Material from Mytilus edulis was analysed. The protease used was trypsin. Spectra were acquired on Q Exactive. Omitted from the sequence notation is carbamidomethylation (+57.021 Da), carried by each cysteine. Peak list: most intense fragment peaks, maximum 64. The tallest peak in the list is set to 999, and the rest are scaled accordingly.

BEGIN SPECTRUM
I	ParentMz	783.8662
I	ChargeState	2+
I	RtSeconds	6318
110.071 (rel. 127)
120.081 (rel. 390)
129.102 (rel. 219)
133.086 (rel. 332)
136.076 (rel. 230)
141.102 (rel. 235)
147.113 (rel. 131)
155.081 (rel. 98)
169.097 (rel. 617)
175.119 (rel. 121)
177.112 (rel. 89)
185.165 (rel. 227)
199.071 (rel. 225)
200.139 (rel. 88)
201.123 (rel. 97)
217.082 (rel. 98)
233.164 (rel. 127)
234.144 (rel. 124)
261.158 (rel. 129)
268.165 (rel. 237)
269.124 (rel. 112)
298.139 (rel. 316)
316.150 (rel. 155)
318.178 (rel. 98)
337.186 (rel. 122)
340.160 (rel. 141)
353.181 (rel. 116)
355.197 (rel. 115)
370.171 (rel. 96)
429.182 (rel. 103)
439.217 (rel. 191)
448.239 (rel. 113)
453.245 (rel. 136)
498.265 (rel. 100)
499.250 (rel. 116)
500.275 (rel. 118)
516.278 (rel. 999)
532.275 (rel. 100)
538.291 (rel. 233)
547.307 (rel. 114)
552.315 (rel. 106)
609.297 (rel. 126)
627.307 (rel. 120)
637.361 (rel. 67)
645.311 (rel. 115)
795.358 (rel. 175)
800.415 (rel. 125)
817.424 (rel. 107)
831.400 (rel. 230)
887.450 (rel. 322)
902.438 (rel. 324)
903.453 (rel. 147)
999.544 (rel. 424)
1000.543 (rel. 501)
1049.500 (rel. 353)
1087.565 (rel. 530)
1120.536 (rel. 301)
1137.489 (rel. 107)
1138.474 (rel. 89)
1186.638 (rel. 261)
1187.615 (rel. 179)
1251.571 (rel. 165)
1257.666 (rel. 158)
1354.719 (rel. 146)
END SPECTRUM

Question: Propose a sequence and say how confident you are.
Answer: ESVMAFAWEPTGNK
Chance of being right: 99%

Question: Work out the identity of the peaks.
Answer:
| m/z | ion |
|---|---|
| 147.11 | y1 |
| 261.16 | y2 |
| 318.18 | y3 |
| 516.28 | y5 |
| 645.31 | y6 |
| 831.40 | y7 |
| 902.44 | y8 |
| 1049.50 | y9 |
| 1120.54 | y10 |
| 1251.57 | y11 |
| 217.08 | b2 |
| 316.15 | b3 |
| 129.10 | y1-H2O |
| 498.27 | y5-H2O |
| 499.25 | y5-NH3 |
| 627.31 | y6-H2O |
| 199.07 | b2-H2O |
| 298.14 | b3-H2O |
| 429.18 | b4-H2O |
| 370.17 | internal-PTGN |
| 120.08 | Imm-F |

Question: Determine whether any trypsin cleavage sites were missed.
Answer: The peptide contains none.

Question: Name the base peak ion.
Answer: At m/z 516.278: y5, corresponding to the last 5 residues (PTGNK), charge 1+.